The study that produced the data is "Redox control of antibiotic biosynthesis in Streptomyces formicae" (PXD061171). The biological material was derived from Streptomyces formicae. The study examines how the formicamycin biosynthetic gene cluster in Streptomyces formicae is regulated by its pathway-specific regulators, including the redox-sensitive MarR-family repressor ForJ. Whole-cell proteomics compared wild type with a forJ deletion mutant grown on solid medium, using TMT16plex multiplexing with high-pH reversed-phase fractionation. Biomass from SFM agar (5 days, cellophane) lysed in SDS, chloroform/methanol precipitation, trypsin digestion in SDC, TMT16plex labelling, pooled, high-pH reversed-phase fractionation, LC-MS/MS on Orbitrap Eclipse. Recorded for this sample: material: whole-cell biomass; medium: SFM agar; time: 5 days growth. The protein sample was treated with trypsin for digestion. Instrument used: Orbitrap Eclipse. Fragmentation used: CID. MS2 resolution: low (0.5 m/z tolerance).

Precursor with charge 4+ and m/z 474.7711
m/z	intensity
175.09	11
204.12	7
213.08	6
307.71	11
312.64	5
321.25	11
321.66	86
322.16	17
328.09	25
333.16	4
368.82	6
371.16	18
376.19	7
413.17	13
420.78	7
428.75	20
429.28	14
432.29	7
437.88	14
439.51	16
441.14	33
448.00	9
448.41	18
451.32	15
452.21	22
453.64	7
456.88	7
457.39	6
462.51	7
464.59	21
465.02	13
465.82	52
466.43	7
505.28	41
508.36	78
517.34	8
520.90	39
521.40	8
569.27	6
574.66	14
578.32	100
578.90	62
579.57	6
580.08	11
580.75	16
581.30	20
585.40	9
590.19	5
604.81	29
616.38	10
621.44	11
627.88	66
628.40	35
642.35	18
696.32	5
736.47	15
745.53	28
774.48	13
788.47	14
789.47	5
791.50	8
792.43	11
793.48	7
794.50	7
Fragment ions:
  578.32 y10++ or b8++
  321.66 b3++
  627.88 y11++
  505.28 b2
  520.90 y9++
  428.75 b5++
  371.16 b4++ or y6++
  642.35 b3
  175.09 y1
  585.40 y5
  376.19 b1
  420.78 y7++
Rank 1: (+304.21)-AEHVDTVVRPALER
ID confidence: 99%
Mods: a TMTpro tag on the N-terminus
Mass error: +0.2 ppm
Bonds covered: 7 of 13
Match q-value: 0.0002
From protein: Thymidylate kinase (tmk, A0A291QD58)
Stretches of unproven order: V4-D5, T6-V7, V8-R9, P10-E13